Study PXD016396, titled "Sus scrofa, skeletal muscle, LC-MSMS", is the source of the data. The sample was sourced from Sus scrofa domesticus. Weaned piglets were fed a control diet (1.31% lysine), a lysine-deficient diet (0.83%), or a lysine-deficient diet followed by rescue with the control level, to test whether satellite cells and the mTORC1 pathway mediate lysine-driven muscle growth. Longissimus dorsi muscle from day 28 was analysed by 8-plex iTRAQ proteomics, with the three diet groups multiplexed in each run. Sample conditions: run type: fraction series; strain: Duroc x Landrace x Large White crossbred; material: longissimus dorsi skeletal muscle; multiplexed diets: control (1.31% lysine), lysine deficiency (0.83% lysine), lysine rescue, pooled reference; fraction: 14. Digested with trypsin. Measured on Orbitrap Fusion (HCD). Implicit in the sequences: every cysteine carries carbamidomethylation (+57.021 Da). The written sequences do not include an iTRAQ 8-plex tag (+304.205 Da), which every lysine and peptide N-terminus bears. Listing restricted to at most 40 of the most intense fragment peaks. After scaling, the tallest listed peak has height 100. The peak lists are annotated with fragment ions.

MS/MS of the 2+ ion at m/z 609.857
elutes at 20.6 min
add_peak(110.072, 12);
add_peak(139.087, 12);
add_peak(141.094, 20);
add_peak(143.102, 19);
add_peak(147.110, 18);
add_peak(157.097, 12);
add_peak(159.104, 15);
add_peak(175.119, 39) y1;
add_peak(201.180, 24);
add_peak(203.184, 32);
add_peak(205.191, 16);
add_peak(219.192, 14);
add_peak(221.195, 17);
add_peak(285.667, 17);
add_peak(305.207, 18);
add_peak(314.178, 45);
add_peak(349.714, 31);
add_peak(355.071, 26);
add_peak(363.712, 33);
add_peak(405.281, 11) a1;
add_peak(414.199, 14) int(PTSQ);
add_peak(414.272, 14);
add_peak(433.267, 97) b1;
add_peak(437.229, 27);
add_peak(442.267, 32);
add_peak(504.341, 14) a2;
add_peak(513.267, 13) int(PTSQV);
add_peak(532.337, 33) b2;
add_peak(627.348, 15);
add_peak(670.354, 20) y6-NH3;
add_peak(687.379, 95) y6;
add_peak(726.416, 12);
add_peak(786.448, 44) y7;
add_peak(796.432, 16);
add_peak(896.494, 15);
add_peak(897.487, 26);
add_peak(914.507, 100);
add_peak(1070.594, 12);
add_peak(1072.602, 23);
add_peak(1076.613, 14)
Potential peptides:
  QVPTSQVR | 0.25
  something else | 0.75
Observed mass: 1217.699 Da